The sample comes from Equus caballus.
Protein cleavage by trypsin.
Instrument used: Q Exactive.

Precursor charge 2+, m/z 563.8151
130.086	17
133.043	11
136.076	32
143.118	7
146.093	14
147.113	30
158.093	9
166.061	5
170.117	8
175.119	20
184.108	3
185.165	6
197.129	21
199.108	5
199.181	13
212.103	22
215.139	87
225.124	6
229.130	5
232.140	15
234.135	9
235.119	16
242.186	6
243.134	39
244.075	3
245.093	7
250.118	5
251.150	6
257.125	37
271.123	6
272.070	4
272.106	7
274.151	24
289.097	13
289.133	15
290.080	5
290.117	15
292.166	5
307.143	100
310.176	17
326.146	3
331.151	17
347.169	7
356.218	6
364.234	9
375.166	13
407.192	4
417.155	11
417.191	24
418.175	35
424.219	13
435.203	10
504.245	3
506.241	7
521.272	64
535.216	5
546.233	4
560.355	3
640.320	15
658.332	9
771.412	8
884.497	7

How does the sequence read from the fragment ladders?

The precursor ion at m/z 563.8151 carries charge 2+, so its neutral mass is 1125.616 Da.

Here is the y series, read from the C-terminus and starting from water plus a proton (19.018):
y1 147.113: +128.095 = K
y2 310.176: +163.063 = Y
y3 424.219: +114.043 = N
y4 521.272: +97.053 = P
y5 658.332: +137.060 = H
y6 771.412: +113.080 = L/I
y7 884.497: +113.085 = L/I
What is left from the last y ion to MH+: 242.13 = a gap that could be E + L/I, or K + N

b series read N-terminus first; origin at a proton (1.007):
b2 243.134: +242.127 = a gap that could be E + L/I, or K + N
b3 356.218: +113.084 = L/I

That gives (242.127 Da)LLHPNYK; these steps do not settle the rest. I and L are not distinguished.

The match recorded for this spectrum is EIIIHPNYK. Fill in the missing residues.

242.127: EI, 242.127 by calculation
The peptide's calculated mass is 1125.618 Da.

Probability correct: 0.99
Marked peaks: y1 147.113, y2 310.176, y3 424.219, y4 521.272, y5 658.332, y6 771.412, y7 884.497, b2 243.134, b3 356.218, y1-NH3 130.086, y2-H2O 292.166, y3-NH3 407.192, y4-NH3 504.245, b2-H2O 225.124, a2 215.139, int(IIH) 364.234, int(PNY) 375.166, Y immonium 136.076